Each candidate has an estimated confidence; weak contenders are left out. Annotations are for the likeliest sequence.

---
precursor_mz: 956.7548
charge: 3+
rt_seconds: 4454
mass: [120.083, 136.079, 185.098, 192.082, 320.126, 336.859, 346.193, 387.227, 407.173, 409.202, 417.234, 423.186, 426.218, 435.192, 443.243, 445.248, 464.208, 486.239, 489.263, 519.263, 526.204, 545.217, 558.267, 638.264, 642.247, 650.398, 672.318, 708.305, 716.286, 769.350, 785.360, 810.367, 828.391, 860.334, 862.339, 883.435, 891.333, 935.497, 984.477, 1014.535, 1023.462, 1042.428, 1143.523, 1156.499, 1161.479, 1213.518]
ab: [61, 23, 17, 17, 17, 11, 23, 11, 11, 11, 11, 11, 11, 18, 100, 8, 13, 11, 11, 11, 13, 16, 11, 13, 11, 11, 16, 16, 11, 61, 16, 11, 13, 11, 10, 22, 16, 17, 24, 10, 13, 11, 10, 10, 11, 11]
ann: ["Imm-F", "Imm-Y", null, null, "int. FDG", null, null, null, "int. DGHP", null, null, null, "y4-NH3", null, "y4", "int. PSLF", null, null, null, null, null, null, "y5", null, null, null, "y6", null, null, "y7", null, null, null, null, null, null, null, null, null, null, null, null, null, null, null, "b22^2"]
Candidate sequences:
* AFDGDFDGHPSLFSYDITNPNDPNGR, probability 60%

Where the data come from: Sample species: Corynebacterium glutamicum ATCC 13032. Sample details: strain: ATCC 13032; genotype: wild type; material: cells; medium: glucose minimal medium; time: late exponential phase; treatment: regular iron; dose: 36 µM iron. The peptides result from digestion with trypsin. The experiment used TripleTOF 6600 as its mass spectrometer.